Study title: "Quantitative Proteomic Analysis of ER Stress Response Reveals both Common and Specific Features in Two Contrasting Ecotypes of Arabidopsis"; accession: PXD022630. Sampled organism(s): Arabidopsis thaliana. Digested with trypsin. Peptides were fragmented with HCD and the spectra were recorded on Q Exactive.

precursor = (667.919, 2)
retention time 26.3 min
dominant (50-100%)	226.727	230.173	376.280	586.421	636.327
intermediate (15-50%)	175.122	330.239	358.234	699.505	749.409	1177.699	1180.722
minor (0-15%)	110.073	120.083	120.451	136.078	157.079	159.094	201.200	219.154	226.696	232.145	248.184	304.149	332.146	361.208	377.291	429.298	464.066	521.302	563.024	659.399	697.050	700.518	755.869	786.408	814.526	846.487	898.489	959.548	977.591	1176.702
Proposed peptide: [TMT6plex]-QYDLPIK[TMT6plex] (99%)
PTMs: a TMT 6/10/11-plex tag on the N-terminus and a TMT 6/10/11-plex tag on K7
Elemental formula: C57[13C]8H105N11[15N]2O16
Theoretical neutral mass: 1333.8011 Da
Bond coverage: 6 of 6
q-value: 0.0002
Order not shown by the fragments: none
Ion assignments: y1 at 376.280, y3 at 586.421, y4 at 699.505, y5 at 814.526, y6 at 977.591, b1 at 358.234, b2 at 521.302, b3 at 636.327, b4 at 749.409, b5 at 846.487, b6 at 959.548, a1 at 330.239, precursor-NH3++ at 659.399, imm(Y) at 136.078, tag ion at 230.173, y4 isotope at 700.518